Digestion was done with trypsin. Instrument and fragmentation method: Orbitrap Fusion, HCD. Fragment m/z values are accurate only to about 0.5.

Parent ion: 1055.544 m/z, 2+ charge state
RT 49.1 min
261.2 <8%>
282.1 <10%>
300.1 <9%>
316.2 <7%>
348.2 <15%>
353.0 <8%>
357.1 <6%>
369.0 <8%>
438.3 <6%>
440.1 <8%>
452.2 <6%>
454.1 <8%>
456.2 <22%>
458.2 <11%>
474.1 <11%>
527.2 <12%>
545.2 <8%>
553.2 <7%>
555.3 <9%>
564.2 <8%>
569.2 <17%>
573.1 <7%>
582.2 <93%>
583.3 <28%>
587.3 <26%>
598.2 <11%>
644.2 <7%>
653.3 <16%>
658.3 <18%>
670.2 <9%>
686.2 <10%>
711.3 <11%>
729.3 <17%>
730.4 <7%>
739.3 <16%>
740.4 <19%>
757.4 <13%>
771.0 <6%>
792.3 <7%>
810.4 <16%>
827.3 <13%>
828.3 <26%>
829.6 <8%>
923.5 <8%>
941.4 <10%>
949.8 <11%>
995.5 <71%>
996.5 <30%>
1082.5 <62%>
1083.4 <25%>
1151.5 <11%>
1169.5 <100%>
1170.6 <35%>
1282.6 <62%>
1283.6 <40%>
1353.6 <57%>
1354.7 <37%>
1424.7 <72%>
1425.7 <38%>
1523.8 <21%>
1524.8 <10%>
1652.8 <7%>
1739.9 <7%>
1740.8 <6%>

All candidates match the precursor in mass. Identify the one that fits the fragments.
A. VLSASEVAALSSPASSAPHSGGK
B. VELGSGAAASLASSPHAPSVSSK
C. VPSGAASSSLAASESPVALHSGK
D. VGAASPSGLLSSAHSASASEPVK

A, sequence VLSASEVAALSSPASSAPHSGGK. Compare the matched b and y ions: 23 for A, 5 for B, 2 for C and 5 for D.

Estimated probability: 99%
Peaks accounted for:
261.2 → y_3
282.1 → b_3-H2O
300.1 → b_3
348.2 → y_4
440.1 → b_5-H2O
458.2 → b_5
564.2 → y_6-H2O
569.2 → b_6-H2O
582.2 → y_6
583.3 → y_6 isotope
587.3 → b_6
653.3 → y_7
658.3 → a_7
686.2 → b_7
729.3 → a_8
739.3 → b_8-H2O
740.4 → y_8
757.4 → b_8
810.4 → b_9-H2O or y_9-NH3
827.3 → y_9
828.3 → b_9
923.5 → b_10-H2O
941.4 → b_10
949.8 → y_21^2
995.5 → y_11
996.5 → y_11 isotope
1082.5 → y_12
1083.4 → y_12 isotope
1151.5 → y_13-H2O
1169.5 → y_13
1170.6 → y_13 isotope
1282.6 → y_14
1353.6 → y_15
1354.7 → y_15 isotope
1424.7 → y_16
1425.7 → y_16 isotope
1523.8 → y_17
1524.8 → y_17 isotope
1652.8 → y_18
1739.9 → y_19
1740.8 → y_19 isotope